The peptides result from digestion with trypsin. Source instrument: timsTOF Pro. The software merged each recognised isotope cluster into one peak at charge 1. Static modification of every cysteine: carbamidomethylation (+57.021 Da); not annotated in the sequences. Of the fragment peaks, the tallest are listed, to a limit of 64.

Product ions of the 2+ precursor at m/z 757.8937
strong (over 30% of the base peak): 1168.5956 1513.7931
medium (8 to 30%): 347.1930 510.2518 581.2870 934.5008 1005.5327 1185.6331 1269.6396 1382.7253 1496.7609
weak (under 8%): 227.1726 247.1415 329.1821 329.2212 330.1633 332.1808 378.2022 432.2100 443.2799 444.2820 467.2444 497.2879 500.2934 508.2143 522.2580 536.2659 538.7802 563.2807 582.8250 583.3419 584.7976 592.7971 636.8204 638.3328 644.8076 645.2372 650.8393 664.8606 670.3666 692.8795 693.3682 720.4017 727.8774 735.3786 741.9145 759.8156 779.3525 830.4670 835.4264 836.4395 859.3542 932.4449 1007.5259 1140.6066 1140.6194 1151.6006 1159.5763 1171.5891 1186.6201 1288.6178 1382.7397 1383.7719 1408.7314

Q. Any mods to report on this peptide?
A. Yes (hydroxyisobutyrylation on K11).

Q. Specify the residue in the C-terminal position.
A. Asparagine (N).

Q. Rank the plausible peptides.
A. IIENLHDVAYK(+86.04)N (prob. 0.90)

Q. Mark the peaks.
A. 1168.5956 b10, 1005.5327 b9, 347.1930 y2, 1382.7253 b11, 581.2870 y4, 934.5008 b8, 510.2518 y3, 644.8076 y10^2, 720.4017 b6, 329.1821 y2-H2O, 1159.5763 y9, 1288.6178 y10, 932.4449 y7, 584.7976 b10^2, 227.1726 b2, 583.3419 b5, 563.2807 y4-H2O, 835.4264 b7, 1140.6066 a10, 378.2022 YK(+86.04) internal, 330.1633 y2-NH3

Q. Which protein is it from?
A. Cytochrome b-c1 complex subunit 2, mitochondrial (Uqcrc2, Q9DB77), residues 173 to 184.

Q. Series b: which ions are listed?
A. b2, b5, b6, b7, b8, b9, b10 and b11.

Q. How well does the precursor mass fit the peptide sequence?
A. From the calculated m/z, 757.8961, an error of -3.2 ppm follows.